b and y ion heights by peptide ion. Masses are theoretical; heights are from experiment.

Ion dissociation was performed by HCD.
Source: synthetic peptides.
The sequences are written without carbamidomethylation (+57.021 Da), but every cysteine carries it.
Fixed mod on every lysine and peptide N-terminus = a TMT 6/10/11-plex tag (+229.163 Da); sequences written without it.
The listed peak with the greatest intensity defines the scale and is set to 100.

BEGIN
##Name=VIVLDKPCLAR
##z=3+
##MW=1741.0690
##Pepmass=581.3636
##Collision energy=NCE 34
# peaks
  175.119/20 = y1
  246.156/1 = y2
  329.239/15 = b1
  442.323/8 = b2
  487.294/100 = y6++
  541.391/8 = b3
  544.808/4 = y7++
  563.884/32 = b6++
  601.350/5 = y8++
  616.324/8 = y5
  650.884/7 = y9++
  654.475/2 = b4
  692.425/11 = b8++
  707.426/21 = y10++
  748.967/11 = b9++
  769.502/33 = b5
  784.486/15 = b10++
  973.581/1 = y6
END

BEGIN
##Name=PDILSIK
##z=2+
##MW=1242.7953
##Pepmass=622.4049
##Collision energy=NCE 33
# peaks
  376.276/41 = y1
  442.250/100 = b2
  489.360/14 = y2
  555.334/26 = b3
  576.392/36 = y3
  668.418/23 = b4
  689.476/30 = y4
  755.450/13 = b5
  802.560/41 = y5
  868.534/7 = b6
  917.587/4 = y6
END

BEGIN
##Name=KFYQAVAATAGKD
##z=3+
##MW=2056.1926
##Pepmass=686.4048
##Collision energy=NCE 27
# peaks
  294.218/2 = b1++
  310.184/2 = y4++
  360.708/4 = y5++
  367.752/2 = b2++
  396.227/2 = y6++
  431.745/1 = y7++
  449.284/13 = b3++
  491.303/6 = y2
  513.313/31 = b4++
  548.324/51 = y3
  548.831/63 = b5++
  587.428/2 = b1
  598.366/100 = b6++
  619.361/37 = y4
  633.884/96 = b7++
  669.403/81 = b8++
  719.927/41 = b9++
  720.409/76 = y5
  734.497/1 = b2
  755.445/17 = b10++
  783.956/6 = b11++
  791.446/38 = y6
  862.483/42 = y7
  897.560/2 = b3
  961.552/11 = y8
  1025.618/2 = b4
  1032.589/7 = y9
  1096.656/3 = b5
  1160.647/2 = y10
  1195.724/2 = b6
  1266.761/1 = b7
END

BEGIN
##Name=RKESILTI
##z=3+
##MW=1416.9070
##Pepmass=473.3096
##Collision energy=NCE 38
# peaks
  132.102/50 = y1
  233.150/61 = y2
  436.790/14 = b3++
  480.306/69 = b4++
  536.848/100 = b5++
  593.390/85 = b6++
  643.913/31 = b7++
END

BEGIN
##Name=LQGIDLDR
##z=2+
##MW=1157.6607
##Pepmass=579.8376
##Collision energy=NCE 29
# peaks
  175.119/84 = y1
  290.146/1 = y2
  343.254/21 = b1
  403.230/90 = y3
  471.313/13 = b2
  518.257/3 = y4
  528.334/6 = b3
  641.418/13 = b4
  688.362/10 = y6
  756.445/100 = b5
  816.421/15 = y7
  869.529/10 = b6
  984.556/73 = b7
END

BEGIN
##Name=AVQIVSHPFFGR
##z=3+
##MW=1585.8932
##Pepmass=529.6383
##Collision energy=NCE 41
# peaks
  175.119/12 = y1
  232.140/4 = y2
  301.207/19 = b1
  312.169/5 = y5++
  379.209/12 = y3
  380.698/1 = y6++
  400.276/39 = b2
  526.277/17 = y4
  528.334/100 = b3
  623.330/76 = y5
  641.418/48 = b4
  740.487/19 = b5
  760.389/5 = y6
  827.519/11 = b6
  847.421/13 = y7
  946.489/4 = y8
  1059.573/1 = y9
END

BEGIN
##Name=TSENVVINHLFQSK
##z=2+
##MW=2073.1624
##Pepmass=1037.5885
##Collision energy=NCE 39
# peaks
  331.218/26 = b1
  376.276/35 = y1
  418.250/16 = b2
  463.308/47 = y2
  547.292/37 = b3
  591.366/40 = y3
  612.333/18 = b9++
  661.335/92 = b4
  668.875/6 = b10++
  738.435/72 = y4
  742.409/7 = b11++
  760.404/100 = b5
  851.519/44 = y5
  859.472/96 = b6
  972.556/48 = b7
  988.578/33 = y6
  1086.599/50 = b8
  1102.621/31 = y7
  1215.705/22 = y8
  1223.658/29 = b9
  1314.773/13 = y9
  1336.742/9 = b10
END

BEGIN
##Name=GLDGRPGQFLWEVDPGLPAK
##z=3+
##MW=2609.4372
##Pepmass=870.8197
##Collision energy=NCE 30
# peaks
  272.686/4 = y3++
  376.276/15 = y1
  406.266/4 = y6++
  515.303/19 = b3
  544.366/46 = y3
  635.859/4 = b10++
  728.899/4 = b11++
  793.420/19 = b12++
  811.524/65 = y6
  842.954/27 = b13++
  900.468/100 = b14++
  926.551/8 = y7
  977.505/8 = b16++
  1020.067/8 = y16++
  1025.619/4 = y8
  1034.047/15 = b17++
  1048.578/12 = y17++
END

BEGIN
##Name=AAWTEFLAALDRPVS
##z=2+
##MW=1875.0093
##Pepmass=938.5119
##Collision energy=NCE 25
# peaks
  301.207/40 = b1
  302.171/17 = y3
  372.244/42 = b2
  458.272/99 = y4
  558.324/33 = b3
  573.299/11 = y5
  659.371/16 = b4
  686.383/10 = y6
  757.420/17 = y7
  787.930/100 = b12++
  788.414/71 = b5
  828.457/21 = y8
  885.991/82 = b14++
  941.541/13 = y9
  1048.567/17 = b7
  1088.610/18 = y10
  1119.604/17 = b8
  1190.641/8 = b9
  1217.652/9 = y11
  1318.700/13 = y12
  1418.752/22 = b11
  1575.817/7 = y14
END